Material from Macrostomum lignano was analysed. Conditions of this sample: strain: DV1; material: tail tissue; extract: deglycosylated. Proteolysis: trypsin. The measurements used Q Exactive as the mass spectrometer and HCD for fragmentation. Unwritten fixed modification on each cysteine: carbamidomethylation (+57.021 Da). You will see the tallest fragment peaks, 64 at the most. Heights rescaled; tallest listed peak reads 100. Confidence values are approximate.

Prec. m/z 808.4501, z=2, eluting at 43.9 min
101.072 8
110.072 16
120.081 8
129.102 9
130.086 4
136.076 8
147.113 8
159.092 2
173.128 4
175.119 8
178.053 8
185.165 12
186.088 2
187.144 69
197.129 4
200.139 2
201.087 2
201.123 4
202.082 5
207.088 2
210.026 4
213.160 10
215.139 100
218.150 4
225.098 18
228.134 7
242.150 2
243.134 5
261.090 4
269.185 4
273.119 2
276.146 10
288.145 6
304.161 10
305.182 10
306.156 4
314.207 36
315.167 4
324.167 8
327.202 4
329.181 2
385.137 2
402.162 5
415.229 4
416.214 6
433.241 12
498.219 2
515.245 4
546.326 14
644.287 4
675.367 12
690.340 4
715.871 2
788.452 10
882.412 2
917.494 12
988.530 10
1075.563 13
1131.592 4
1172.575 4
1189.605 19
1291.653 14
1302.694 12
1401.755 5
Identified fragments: y1 +K at 147.11, y2 +A at 218.15, y3 +S at 305.18, y4 +Q at 433.24, y5 +I at 546.33, y6 +E at 675.37, y7 +I at 788.45, y8 +E at 917.49, y9 +A at 988.53, y10 +S at 1075.56, y11 +N at 1189.61, y12 +L at 1302.69, y13 +V at 1401.76, b2 +TL at 215.14, b3 +V at 314.21, y1-H2O at 129.10, y1-NH3 at 130.09, y2-H2O at 200.14, y2-NH3 at 201.12, y4-H2O at 415.23, y4-NH3 at 416.21, y11-NH3 at 1172.58, b2-H2O at 197.13, a2 at 187.14, internal LV-CO at 185.17, internal AE at 201.09, internal NS at 202.08, internal LV at 213.16, internal LN at 228.13, internal IQ at 242.15, internal EI at 243.13, internal NSA at 273.12, internal LNS at 315.17, internal VLN at 327.20, internal IQS at 329.18, internal NSAE at 402.16, imm. Q at 101.07
Top hit: TLVLNSAEIEIQSAK - 99%
PTMs: none | Elemental formula: C70H122N18O25 | Monoisotopic mass: 1614.8829 Da | Share of listed intensity explained: 73% | Neutral mass: 1614.886 Da | Residues the ladder does not order: T1-L2